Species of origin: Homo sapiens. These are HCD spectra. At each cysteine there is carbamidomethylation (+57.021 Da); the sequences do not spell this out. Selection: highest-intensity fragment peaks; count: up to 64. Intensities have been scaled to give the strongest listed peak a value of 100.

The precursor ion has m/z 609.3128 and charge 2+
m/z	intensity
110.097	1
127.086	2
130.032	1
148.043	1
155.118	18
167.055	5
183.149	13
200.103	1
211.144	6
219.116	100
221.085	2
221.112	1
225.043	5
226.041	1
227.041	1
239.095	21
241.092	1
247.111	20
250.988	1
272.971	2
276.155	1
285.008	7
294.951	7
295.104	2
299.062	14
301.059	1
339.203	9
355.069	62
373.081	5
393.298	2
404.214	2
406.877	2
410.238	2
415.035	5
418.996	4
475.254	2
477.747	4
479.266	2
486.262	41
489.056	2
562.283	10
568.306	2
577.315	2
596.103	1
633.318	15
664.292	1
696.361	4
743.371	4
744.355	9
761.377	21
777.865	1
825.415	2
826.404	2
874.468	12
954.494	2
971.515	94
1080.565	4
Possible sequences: {"M(+15.99)VPLQASAQEK": 0.99}
Mods: oxidation on M1
Error: -0.9 ppm
Intensity explained: 65%
From protein: Solute carrier family 22 member 6 (SLC22A6, Q4U2R8)
Location: 550-560
Neutral mass: 1216.611 Da
Labelled peaks: 183.149 int PL-CO, 200.103 int QA, 211.144 int PL, 219.116 a2, 247.111 b2, 276.155 y2, 339.203 int PLQ, 404.214 y3, 410.238 int PLQA, 475.254 y4, 477.747 y9-NH3++, 486.262 y9++, 562.283 y5, 568.306 int PLQASA, 577.315 p-CH4SO++, 633.318 y6, 743.371 b7, 744.355 y7-NH3, 761.377 y7, 874.468 y8, 954.494 y9-NH3, 971.515 y9